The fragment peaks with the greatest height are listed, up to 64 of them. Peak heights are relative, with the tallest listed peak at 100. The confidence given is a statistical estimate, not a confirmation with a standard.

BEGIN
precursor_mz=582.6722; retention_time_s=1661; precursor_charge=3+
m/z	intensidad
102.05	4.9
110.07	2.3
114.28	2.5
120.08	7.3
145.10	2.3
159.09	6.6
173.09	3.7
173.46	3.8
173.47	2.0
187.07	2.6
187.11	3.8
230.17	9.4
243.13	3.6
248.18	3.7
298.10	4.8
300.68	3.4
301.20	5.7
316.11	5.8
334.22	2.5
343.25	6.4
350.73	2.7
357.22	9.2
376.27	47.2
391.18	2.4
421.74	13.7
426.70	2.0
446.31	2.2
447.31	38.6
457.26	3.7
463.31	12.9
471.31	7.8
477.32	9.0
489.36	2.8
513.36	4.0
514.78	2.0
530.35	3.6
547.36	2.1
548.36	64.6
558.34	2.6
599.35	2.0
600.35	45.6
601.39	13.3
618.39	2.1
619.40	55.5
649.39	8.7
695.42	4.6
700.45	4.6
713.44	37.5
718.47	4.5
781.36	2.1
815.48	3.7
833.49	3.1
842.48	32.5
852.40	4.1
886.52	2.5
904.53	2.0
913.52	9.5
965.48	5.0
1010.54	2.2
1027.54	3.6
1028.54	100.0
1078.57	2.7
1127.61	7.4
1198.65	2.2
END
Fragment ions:
ion	m/z
immonium E	102.05
internal-AT-CO	145.10
internal-AT	173.09
internal-AD	187.07
whole tag	230.17
internal-EL	243.13
internal-EAD-H2O	298.10
y4-H2O++	301.20
internal-EAD	316.11
b1+	343.25
y5-H2O++	350.73
y1+	376.27
y2+	447.31
b2+	471.31
y3-H2O+	530.35
y3+	548.36
b3+	600.35
y4-H2O+	601.39
y4+	619.40
b4-H2O+	695.42
y5-H2O+	700.45
b4+	713.44
y5+	718.47
y6-H2O+	815.48
y6+	833.49
b5+	842.48
y7-H2O+	886.52
y7+	904.53
b6+	913.52
b7-H2O+	1010.54
b7+	1028.54
b8+	1127.61
b9+	1198.65
Best candidate: (tmt)-IQELEADVATAK(tmt)
P(correct): 99%
Mods: a TMT 6/10/11-plex tag on the N-terminus and a TMT 6/10/11-plex tag on K12 | Precursor mass error: -1.7 ppm | Share of listed intensity explained: 80% | Bond coverage: 11 of 11 | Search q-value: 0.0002 | Neutral mass: 1744.995 Da

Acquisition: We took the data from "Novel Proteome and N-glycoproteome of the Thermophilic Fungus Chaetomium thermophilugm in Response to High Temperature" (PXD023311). The sample was sourced from Thermochaetoides thermophila. Conditions of this sample: strain: CGMCC 3.17990; material: mycelium; medium: CCM medium; time: 3 days growth; temperature: 30, 50 and 55 °C mixed in one TMT set; fraction: 10. Peptides were produced with trypsin as the protease. The measurements used Q Exactive Plus as the mass spectrometer and HCD for fragmentation.